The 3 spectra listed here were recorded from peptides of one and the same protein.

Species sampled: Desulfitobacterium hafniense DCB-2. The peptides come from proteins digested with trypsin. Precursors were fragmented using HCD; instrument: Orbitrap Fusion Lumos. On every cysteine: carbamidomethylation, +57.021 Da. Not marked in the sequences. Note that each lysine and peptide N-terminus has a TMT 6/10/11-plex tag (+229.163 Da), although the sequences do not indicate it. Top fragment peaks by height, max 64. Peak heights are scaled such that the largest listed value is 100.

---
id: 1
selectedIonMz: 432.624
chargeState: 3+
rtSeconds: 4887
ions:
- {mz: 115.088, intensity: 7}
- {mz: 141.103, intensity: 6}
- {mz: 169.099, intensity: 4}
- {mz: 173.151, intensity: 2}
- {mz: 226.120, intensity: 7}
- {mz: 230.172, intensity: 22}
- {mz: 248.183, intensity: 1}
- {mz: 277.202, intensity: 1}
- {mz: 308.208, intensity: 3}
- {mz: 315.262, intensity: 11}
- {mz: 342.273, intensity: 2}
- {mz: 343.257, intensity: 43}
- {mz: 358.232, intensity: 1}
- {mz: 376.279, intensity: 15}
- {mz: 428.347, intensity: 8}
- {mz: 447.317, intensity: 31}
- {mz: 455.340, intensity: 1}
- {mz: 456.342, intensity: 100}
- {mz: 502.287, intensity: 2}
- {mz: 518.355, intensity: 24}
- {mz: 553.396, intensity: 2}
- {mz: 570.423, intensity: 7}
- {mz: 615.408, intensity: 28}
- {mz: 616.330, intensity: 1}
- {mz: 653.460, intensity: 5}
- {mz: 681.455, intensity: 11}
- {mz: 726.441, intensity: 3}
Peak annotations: 376.279 (y1); 447.317 (y2); 518.355 (y3); 615.408 (y4); 308.208 (y4(2+)); 343.257 (b1); 456.342 (b2); 553.396 (b3); 681.455 (b4); 726.441 (y5-NH3); 315.262 (a1); 428.347 (a2); 653.460 (a4); 141.103 (PA-CO internal); 169.099 (PA internal); 226.120 (PQ internal); 230.172 (intact tag)
ID: LLPQPAAK
Chance of being right: 99%

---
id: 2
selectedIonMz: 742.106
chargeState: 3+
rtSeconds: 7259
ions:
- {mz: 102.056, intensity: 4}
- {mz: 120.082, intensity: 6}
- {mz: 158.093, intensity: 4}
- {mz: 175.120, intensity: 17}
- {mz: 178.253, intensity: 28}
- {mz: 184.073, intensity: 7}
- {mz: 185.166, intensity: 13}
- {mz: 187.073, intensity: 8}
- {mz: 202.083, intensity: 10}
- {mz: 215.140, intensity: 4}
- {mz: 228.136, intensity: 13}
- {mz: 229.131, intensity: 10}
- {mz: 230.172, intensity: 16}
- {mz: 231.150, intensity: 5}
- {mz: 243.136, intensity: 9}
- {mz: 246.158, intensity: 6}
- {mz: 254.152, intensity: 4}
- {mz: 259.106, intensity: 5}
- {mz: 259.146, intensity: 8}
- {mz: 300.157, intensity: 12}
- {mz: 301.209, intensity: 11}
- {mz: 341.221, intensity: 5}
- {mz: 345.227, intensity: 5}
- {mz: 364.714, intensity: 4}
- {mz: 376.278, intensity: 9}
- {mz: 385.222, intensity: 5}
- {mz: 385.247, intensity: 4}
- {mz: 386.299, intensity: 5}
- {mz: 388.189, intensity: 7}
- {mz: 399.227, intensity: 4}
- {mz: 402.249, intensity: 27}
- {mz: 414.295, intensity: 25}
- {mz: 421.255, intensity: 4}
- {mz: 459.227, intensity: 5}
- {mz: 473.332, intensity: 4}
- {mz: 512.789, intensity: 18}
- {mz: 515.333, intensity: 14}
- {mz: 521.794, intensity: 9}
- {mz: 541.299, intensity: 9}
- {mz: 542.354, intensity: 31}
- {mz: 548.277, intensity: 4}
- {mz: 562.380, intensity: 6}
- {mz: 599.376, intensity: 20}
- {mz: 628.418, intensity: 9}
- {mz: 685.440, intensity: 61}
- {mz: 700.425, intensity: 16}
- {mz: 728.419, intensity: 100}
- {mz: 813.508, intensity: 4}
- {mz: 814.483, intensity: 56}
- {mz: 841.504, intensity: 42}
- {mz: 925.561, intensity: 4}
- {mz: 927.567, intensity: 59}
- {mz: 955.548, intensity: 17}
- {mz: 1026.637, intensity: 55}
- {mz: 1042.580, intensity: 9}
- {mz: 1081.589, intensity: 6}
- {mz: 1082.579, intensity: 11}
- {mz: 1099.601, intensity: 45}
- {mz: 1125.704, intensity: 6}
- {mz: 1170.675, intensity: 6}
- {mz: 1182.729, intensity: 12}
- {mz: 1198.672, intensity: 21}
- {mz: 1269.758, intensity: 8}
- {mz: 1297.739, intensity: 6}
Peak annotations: 175.120 (y1); 246.158 (y2); 345.227 (y3); 402.249 (y4); 515.333 (y5); 628.418 (y6); 685.440 (y7); 814.483 (y8); 927.567 (y9); 1026.637 (y10); 1125.704 (y11); 1182.729 (y12); 1269.758 (y13); 301.209 (b1); 414.295 (b2); 542.354 (b3); 599.376 (b4); 728.419 (b5); 841.504 (b6); 955.548 (b7); 1042.580 (b8); 1099.601 (b9); 1198.672 (b10); 1297.739 (b11); 158.093 (y1-NH3); 229.131 (y2-NH3); 385.222 (y4-NH3); 1081.589 (b9-H2O); 1082.579 (b9-NH3); 386.299 (a2); 700.425 (a5); 813.508 (a6); 1170.675 (a10); 184.073 (NS-H2O internal); 187.073 (GE internal); 202.083 (NS internal); 215.140 (EL-CO internal); 228.136 (LN internal); 243.136 (EL internal); 259.106 (NSG internal); 300.157 (GEL internal); 341.221 (GLLG internal); 399.227 (VIEG internal); 102.056 (imm E); 230.172 (intact tag)
ID: AIQGELNSGVVIEGLLGVAR
Chance of being right: 99%

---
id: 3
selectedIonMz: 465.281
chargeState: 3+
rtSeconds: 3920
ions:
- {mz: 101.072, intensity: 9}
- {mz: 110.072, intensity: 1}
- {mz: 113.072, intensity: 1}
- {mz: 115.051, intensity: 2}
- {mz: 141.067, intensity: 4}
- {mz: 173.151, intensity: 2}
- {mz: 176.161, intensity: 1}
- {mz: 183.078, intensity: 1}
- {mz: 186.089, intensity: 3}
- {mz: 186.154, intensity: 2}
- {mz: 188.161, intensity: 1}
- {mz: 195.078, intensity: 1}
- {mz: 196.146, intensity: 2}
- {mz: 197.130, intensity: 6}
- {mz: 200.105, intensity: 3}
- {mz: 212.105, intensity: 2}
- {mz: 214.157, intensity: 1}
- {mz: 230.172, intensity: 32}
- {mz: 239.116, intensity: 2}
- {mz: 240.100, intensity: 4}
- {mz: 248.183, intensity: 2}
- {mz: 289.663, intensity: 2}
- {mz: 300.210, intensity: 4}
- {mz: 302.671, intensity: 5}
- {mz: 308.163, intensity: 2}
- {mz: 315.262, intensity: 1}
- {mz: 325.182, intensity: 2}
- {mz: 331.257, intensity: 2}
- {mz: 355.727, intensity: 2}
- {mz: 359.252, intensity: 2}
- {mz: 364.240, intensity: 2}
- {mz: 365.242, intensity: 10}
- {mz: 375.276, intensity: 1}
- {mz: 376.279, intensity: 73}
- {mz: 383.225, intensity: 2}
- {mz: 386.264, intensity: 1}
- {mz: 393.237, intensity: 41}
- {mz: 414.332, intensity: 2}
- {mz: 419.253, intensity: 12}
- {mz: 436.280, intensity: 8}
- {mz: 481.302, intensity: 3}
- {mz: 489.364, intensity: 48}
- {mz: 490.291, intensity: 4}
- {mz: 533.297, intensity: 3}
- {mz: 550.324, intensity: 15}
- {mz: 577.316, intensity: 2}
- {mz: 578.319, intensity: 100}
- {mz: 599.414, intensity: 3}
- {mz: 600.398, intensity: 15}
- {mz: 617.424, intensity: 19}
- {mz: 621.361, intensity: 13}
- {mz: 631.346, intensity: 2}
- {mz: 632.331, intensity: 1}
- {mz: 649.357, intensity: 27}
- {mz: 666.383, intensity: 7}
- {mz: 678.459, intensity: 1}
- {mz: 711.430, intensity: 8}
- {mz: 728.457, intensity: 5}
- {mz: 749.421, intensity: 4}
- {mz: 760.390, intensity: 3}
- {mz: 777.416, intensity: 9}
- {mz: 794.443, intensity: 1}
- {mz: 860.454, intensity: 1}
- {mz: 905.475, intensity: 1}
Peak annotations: 376.279 (y1); 489.364 (y2); 617.424 (y3); 393.237 (b1); 578.319 (b3); 649.357 (b4); 777.416 (b5); 905.475 (b6); 359.252 (y1-NH3); 599.414 (y3-H2O); 600.398 (y3-NH3); 728.457 (y4-NH3); 631.346 (b4-H2O); 632.331 (b4-NH3); 760.390 (b5-NH3); 365.242 (a1); 436.280 (a2); 550.324 (a3); 621.361 (a4); 749.421 (a5); 186.089 (AN internal); 200.105 (AQ internal); 101.072 (imm Q); 230.172 (intact tag)
ID: YANAQQLK
Chance of being right: 99%

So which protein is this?
FAD linked oxidase domain protein (Dhaf_4383, B8FVI6).

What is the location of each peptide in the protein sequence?
YANAQQLK (52-59), LLPQPAAK (202-209), AIQGELNSGVVIEGLLGVAR (337-356).

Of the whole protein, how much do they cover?
The peptides cover 36 of the 430 residues, i.e. 8%.